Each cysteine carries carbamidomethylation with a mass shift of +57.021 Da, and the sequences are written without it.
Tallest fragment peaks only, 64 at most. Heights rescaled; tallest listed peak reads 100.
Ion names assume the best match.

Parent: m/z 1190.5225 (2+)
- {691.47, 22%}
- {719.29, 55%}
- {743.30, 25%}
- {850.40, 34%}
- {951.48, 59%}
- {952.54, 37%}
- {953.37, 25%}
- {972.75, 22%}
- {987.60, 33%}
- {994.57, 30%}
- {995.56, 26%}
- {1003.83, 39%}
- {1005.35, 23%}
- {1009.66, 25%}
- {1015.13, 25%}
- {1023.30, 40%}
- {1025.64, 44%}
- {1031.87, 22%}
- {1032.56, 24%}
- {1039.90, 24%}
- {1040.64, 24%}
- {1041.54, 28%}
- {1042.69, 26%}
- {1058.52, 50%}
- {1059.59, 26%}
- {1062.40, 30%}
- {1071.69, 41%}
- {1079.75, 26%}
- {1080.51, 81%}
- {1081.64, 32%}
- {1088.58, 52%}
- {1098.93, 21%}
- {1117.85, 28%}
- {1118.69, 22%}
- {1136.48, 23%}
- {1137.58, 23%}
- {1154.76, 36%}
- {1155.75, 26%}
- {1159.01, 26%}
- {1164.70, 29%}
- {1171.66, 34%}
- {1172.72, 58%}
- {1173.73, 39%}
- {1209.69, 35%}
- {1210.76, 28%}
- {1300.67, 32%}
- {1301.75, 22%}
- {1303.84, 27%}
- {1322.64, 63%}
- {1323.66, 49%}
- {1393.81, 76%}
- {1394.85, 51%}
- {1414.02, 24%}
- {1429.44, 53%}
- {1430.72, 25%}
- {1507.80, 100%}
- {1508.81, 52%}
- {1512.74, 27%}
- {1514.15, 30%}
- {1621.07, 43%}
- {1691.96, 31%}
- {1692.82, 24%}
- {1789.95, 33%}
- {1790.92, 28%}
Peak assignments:
719.29,y7
850.40,y8
951.48,y9
1080.51,y10
1209.69,y11
1322.64,y12
1393.81,y13
1507.80,y14
1621.07,y15
1691.96,y16
1025.64,y19 2+
987.60,b10
1058.52,b11
1171.66,b12
1300.67,b13
1789.95,b17
1088.58,b21 2+
743.30,b8-NH3
1040.64,b11-H2O
1041.54,b11-NH3
1512.74,b15-H2O
952.54,y9 13C
1059.59,b11 13C
1081.64,y10 13C
1210.76,y11 13C
1301.75,b13 13C
1323.66,y12 13C
1394.85,y13 13C
1508.81,y14 13C
1692.82,y16 13C
1790.92,b17 13C
Peptide: SGADENDALNALEETMKSEGLGE (confidence 0.99)
Mods: none; Monoisotopic mass: 2379.0384 Da; Precursor error: -3.3 ppm; Matched intensity: 58%; Cleavages seen: 13 of 22; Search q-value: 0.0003; Protein: Phosphocarrier protein HPr (ptsH, P08877); Location: 66-88; Measured neutral mass: 2379.030 Da; Residues whose order the peaks leave open: S1-D4, E5-D7, S18-L21, G22-E23

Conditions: Sample species: Bacillus subtilis subsp. subtilis str. 168. The sample: strain: 168 trp+; material: cells (intracellular proteins); extract: Arg-C digest; method: LTQ Orbitrap Elite, CID. MS/MS fragmentation: CID. Fragments were measured at unit resolution, so match them within 0.5 m/z.